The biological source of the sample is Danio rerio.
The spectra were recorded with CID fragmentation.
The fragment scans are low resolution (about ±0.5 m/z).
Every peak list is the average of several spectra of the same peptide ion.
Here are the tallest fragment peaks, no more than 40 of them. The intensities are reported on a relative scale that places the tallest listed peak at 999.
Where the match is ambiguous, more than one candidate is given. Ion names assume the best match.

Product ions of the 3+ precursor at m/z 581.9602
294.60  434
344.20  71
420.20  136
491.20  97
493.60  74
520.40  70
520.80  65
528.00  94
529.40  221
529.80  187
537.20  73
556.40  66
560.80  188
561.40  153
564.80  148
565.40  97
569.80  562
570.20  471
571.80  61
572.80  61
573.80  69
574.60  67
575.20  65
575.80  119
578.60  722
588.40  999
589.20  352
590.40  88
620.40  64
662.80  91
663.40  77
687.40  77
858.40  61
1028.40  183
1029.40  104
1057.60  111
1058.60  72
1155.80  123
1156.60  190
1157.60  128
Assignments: 420.20 -> y(4), 491.20 -> y(5) +A, 588.40 -> y(6) +P, 294.60 -> y(6)(2+), 687.40 -> y(7) +V, 344.20 -> y(7)(2+), 537.20 -> b(5), 1057.60 -> b(10), 529.40 -> b(10)(2+), 1156.60 -> b(11) +V, 578.60 -> b(11)(2+), 662.80 -> b(13)(2+) +PA, 569.80 -> b(11)-H2O(2+), 1058.60 -> b(10) M+1, 1157.60 -> b(11) M+1
Potential peptides: {"KGYTSQSAYAVPAGSTR": "probable"}
Elemental formula: C75H118N22O26
Calculated monoisotopic mass: 1742.8588 Da
Share of listed intensity explained: 56%
Backbone bonds with an ion: 5 of 16